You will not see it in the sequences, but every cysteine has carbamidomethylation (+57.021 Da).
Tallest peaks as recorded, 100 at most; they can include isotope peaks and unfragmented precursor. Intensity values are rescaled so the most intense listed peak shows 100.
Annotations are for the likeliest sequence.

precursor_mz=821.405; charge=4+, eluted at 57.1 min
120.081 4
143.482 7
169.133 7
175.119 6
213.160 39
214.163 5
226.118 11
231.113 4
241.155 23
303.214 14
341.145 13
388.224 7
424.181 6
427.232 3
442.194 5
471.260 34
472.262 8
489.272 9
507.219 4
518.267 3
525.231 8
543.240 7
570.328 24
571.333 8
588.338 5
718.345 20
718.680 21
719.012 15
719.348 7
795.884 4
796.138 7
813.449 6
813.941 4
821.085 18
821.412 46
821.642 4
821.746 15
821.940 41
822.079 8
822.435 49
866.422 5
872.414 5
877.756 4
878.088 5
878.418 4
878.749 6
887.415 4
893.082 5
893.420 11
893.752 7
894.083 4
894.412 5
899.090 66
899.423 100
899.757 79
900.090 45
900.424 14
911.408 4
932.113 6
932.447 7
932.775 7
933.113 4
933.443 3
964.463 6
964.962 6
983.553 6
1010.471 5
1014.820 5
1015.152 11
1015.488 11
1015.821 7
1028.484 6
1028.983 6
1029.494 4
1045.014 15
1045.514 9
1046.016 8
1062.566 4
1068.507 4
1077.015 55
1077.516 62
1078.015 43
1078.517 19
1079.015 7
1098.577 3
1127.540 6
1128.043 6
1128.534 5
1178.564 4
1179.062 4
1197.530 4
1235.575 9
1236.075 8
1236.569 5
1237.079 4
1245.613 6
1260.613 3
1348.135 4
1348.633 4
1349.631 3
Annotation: 175.119 y1+ +R, 303.214 y2+ +K, 911.408 y7+, 1010.471 y8+ +V, 1260.613 y10+ +HL, 964.463 y16++, 1028.484 y18++ +GA, 1077.015 y19++ +P, 718.345 y19+++, 1127.540 y20++ +T, 1235.575 y22++ +DT, 1348.135 y24++ +PQ, 899.090 y24+++, 932.113 y25+++ +V, 1014.820 y27+++ +FT, 241.155 b2+ +[Delta:H(2)C(2)]-TI, 388.224 b3+ +F, 489.272 b4+ +T, 588.338 b5+ +V, 813.449 b7+ +PQ, 1045.014 y19-CH4SO++, 1068.507 y19-NH3++, 471.260 b4-H2O+, 570.328 b5-H2O+, 213.160 a2+, 226.118 internal PQ, 341.145 internal PQD, 442.194 internal PQDT, 543.240 internal PQDTT, 120.081 immonium F, 214.163 a2+ isotope, 472.262 b4-H2O+ isotope, 571.333 b5-H2O+ isotope, 718.680 y19+++ isotope, 719.012 y19+++ 2nd isotope, 719.348 y19+++ 3rd isotope, 899.423 y24+++ isotope, 899.757 y24+++ 2nd isotope, 900.090 y24+++ 3rd isotope, 932.447 y25+++ isotope, 932.775 y25+++ 2nd isotope, 933.113 y25+++ 3rd isotope, 964.962 y16++ isotope, 1015.152 y27+++ isotope, 1015.488 y27+++ 2nd isotope, 1015.821 y27+++ 3rd isotope, 1028.983 y18++ isotope, 1045.514 y19-CH4SO++ isotope, 1046.016 y19-CH4SO++ 2nd isotope, 1077.516 y19++ isotope, 1078.015 y19++ 2nd isotope, 1078.517 y19++ 3rd isotope, 1128.043 y20++ isotope, 1236.075 y22++ isotope, 1236.569 y22++ 2nd isotope, 1237.079 y22++ 3rd isotope, 1348.633 y24++ isotope
Likeliest peptide: [Delta:H(2)C(2)]-TIFTVPQDTTPGATSNDLHHLVSVM[Oxidation]CDKR [highly likely]
Modified residues: an acetaldehyde adduct on the N-terminus and oxidation on M25 | Monoisotopic mass: 3281.5809 Da | Intensity explained: 71% | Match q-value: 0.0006 | From protein: Condensin complex subunit 1 (dpy-28, Q9U2M1) | Location: 1085-1113 | Taxon: Caenorhabditis elegans | Neutral mass: 3281.591 Da

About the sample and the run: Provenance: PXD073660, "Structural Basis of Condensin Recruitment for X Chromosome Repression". Species sampled: Caenorhabditis elegans. Sample conditions: treatment: BS3 cross-linking; dose: 0.5 mM BS3; extract: in-gel trypsin digest of cross-linked bands. Proteins were digested with trypsin. Mass spectrometer used: Orbitrap Ascend.